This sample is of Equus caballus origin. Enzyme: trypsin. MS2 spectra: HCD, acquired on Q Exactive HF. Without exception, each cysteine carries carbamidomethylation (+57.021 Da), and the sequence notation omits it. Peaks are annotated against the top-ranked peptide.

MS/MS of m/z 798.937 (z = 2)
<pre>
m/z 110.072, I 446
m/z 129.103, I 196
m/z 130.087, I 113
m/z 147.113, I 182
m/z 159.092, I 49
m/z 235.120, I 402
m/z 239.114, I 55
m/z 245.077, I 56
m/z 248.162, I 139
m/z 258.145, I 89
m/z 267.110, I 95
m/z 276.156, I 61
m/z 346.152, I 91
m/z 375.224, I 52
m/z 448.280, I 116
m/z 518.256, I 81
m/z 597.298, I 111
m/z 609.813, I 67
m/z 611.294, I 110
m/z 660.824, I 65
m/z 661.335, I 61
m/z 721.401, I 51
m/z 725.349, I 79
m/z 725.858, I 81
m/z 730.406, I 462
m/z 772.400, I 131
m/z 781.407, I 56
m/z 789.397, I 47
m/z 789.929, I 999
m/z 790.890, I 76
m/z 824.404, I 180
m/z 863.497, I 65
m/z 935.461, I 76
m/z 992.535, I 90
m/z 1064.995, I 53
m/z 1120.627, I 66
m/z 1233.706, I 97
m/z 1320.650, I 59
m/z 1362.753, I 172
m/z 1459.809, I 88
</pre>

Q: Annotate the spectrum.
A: {"789.929": "precursor-H2O++", "730.406": "y13++", "110.072": "immonium H", "235.120": "b2", "129.103": "y1-H2O", "147.113": "y1", "1362.753": "y12", "248.162": "y2", "448.280": "y4", "130.087": "y1-NH3", "1233.706": "y11", "346.152": "b3-H2O", "992.535": "y9", "258.145": "int KE", "1459.809": "y13", "609.813": "b11-H2O++", "1120.627": "y10", "863.497": "y8", "721.401": "y13-H2O++"}

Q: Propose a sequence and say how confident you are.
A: HPELKESQTVSITK
Reliability: 99%

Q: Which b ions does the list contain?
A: b2.